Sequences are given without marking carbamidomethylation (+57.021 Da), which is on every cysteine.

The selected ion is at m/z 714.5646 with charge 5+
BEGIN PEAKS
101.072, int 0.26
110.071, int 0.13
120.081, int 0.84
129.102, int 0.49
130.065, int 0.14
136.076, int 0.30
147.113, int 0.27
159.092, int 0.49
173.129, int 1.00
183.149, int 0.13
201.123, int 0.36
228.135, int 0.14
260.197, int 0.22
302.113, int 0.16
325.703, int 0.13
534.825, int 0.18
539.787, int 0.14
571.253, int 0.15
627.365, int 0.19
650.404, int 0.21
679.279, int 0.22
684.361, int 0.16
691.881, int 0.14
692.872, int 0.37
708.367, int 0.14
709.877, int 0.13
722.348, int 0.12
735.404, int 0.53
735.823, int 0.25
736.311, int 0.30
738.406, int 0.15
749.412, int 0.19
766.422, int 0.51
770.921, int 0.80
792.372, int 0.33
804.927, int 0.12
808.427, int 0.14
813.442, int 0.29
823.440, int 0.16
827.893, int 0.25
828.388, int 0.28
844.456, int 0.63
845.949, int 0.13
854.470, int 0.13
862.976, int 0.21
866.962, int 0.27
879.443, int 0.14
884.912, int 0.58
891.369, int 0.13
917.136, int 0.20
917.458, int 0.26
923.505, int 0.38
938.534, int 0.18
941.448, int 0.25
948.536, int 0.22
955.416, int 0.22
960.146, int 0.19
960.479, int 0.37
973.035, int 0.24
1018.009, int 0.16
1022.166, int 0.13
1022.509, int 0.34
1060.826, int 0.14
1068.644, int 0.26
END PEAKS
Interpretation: YSQKYHDFGCALLANLFASEGQPGKVIEVQAK
ID confidence: 0.90
Alternative assignments: none
Chemical formula: C161H246N42O48S; Explained intensity: 44%; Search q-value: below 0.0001; Order not shown by the fragments: Y1-A11, G21-Q22, P23-A31
Identified fragments: Q immonium 101.072, H immonium 110.071, F immonium 120.081, y1-H2O 129.102, Y immonium 136.076, y1 147.113, y2-NH3 201.123, y10++ 534.825, y12++ 627.365, b11++ 679.279, y13++ 691.881, y14++ 735.404, b12++ 735.823, y15++ 770.921, b13++ 792.372, b14++ 827.893, b14++ 13C 828.388, y16++ 844.456, b15++ 884.912, b16++ 941.448, y10 1068.644

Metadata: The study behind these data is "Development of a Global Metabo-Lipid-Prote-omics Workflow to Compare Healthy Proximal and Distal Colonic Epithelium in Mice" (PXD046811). organism=Mus musculus. Sample conditions: genotype: wild type; health: healthy. Proteins were subjected to digestion with trypsin. Fragmentation was carried out by HCD, with Q Exactive HF-X as the instrument.